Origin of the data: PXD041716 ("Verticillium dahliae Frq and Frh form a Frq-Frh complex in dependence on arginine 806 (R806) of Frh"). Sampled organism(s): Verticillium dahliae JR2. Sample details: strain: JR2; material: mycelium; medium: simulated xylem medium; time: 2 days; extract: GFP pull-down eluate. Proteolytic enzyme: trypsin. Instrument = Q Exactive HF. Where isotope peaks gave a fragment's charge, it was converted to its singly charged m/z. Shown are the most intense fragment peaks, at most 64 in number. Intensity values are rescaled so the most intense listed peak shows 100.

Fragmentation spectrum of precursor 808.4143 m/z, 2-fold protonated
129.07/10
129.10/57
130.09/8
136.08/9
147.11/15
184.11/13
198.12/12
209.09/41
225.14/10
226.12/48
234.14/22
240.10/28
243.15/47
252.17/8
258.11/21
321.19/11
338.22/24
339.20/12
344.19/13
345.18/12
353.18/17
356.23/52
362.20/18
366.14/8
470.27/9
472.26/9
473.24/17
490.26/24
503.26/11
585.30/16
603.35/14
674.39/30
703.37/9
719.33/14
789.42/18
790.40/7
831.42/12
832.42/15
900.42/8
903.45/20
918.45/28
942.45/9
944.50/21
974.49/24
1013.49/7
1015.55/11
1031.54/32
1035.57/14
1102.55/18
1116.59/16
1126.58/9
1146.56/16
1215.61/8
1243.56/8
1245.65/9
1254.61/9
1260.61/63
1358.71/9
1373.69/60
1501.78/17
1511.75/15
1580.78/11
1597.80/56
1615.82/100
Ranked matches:
1) EQLETALQENEALK (0.90)
PTMs: none | Molecular formula: C68H114N18O27 | Calculated monoisotopic mass: 1614.8101 Da | Precursor error: +2.5 ppm | Share of listed intensity explained: 25% | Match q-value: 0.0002 | Protein match: Uncharacterized protein (BJF96_g6562, A0A2J8DCZ2) | Position in protein: 276-289 | Protein's organism: Verticillium dahliae
Peak identities:
y1-18: 129.10
y1-17: 130.09
y1: 147.11
b2-18: 240.10
b2: 258.11
b3-18: 353.18
y6: 703.37
y7: 831.42
y8: 944.50
y9: 1015.55
y10: 1116.59
y12: 1358.71
precursor: 1615.82